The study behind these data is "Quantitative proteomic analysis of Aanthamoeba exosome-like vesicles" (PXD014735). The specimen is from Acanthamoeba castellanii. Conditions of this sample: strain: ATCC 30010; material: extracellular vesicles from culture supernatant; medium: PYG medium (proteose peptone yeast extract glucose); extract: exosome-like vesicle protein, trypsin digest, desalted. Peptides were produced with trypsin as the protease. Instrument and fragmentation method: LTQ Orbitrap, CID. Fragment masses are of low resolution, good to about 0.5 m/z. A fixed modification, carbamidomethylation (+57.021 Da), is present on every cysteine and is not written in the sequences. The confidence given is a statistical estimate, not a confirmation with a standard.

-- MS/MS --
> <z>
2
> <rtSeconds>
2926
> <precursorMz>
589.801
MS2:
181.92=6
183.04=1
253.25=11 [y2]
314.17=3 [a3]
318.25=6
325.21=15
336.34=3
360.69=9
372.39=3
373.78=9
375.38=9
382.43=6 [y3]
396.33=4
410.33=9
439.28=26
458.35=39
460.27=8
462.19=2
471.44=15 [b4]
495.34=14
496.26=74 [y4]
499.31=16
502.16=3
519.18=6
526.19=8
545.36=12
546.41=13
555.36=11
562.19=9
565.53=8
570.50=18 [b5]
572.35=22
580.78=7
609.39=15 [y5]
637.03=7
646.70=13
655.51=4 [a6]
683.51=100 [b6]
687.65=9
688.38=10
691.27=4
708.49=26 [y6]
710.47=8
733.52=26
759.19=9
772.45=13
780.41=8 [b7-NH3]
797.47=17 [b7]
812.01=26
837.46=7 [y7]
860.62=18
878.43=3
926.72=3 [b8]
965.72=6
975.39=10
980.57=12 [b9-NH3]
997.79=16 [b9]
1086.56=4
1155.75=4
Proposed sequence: LEVEVLNEAY
Est. probability: 99%
Molecular formula: C53H83N11O19
Bond coverage: 7 of 9
Source protein: Chorismate mutase subfamily protein (ACA1_187750, L8GTD0)
Residues: 176-185
Protein's organism: Acanthamoeba castellanii
Observed mass: 1177.587 Da
Cleavage: one end was not made by the enzyme
Residues the ladder does not order: L1-V3